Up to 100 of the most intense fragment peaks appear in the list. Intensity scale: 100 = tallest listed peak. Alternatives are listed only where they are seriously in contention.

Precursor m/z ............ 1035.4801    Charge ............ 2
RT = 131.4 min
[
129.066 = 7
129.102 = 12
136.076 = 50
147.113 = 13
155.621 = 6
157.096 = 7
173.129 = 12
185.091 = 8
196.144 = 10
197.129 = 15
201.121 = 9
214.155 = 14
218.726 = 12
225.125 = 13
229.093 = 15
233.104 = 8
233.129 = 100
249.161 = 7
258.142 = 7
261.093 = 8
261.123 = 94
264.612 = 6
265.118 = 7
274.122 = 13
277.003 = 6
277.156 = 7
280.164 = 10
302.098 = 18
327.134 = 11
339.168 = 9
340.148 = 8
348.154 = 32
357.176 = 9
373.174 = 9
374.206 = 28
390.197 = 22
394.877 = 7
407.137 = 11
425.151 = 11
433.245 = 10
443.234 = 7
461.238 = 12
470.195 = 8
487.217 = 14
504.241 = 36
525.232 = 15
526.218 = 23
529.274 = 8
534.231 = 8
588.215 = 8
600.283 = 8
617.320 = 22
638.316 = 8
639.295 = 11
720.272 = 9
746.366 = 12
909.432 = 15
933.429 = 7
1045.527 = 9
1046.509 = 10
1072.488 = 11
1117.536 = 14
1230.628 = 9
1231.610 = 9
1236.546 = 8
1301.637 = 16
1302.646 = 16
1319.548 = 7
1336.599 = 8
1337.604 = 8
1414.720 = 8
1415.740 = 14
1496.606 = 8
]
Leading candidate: ISPYLC(cam)TYYYEINNEK (prob. 99%)
Formula: C95H136N20O30S | Matched intensity: 36% | Cleavages seen: 10 of 15 | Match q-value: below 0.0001 | Taxon: Proteus mirabilis
Matched peaks: 136.076 Y immonium, 504.241 y4, 348.154 int SPY, 374.206 int PYL, 617.320 y5, 390.197 y3, 909.432 y7, 487.217 y4-NH3, 147.113 y1, 129.102 y1-H2O, 461.238 b4, 746.366 y6, 173.129 a2, 1072.488 y8, 433.245 a4, 280.164 b3-H2O, 373.174 y3-NH3, 357.176 int EIN, 339.168 int EIN-H2O, 201.121 b2, 1337.604 y10 isotope, 1336.599 y10, 443.234 b4-H2O, 258.142 y2-H2O

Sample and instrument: The study's record names Candida albicans and Proteus mirabilis HI4320. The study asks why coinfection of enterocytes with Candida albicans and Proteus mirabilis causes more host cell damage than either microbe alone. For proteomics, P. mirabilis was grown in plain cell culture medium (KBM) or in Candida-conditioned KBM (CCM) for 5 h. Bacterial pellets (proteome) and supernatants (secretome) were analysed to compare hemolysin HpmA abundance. Sample conditions: strain: HI4320; medium: KBM cell culture medium; treatment: none (unconditioned medium); time: 5 h. The digest was prepared with trypsin. Acquisition was done on Q Exactive HF.